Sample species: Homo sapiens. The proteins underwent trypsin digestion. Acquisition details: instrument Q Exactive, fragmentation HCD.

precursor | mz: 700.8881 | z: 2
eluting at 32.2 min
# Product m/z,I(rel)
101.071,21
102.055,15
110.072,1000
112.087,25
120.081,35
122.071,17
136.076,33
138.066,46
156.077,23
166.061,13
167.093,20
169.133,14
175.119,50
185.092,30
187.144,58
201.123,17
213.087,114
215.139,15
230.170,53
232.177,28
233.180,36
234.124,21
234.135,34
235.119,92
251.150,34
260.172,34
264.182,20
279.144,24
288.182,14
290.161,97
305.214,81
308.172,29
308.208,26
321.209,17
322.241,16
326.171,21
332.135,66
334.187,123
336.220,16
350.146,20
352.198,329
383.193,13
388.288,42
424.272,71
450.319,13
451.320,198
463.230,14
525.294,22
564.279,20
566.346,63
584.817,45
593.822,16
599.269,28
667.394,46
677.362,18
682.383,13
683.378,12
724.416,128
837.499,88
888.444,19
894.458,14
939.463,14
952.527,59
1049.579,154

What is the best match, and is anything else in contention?
1. TLHPDLGTDK[TMTpro]	confident

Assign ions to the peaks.
110.072: immonium H
352.198: b3
451.320: y1
1049.579: y7
724.416: y4
334.187: b3-H2O
213.087: int PD
235.119: int HP
837.499: y5
305.214: cleaved tag
566.346: y2
952.527: y6
187.144: a2
667.394: y3
584.817: y8-H2O²⁺
251.150: int LH
185.092: int PD-CO
599.269: int PDLGTD
525.294: y7²⁺
326.171: int PDL
564.279: b5
350.146: int HPD
677.362: b6
593.822: y8²⁺
215.139: b2
463.230: int LHPD
383.193: int PDLG

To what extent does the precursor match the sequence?
The theoretical m/z is 700.8889, which gives an error of -1.1 ppm.

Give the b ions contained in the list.
b2, b3, b5 and b6.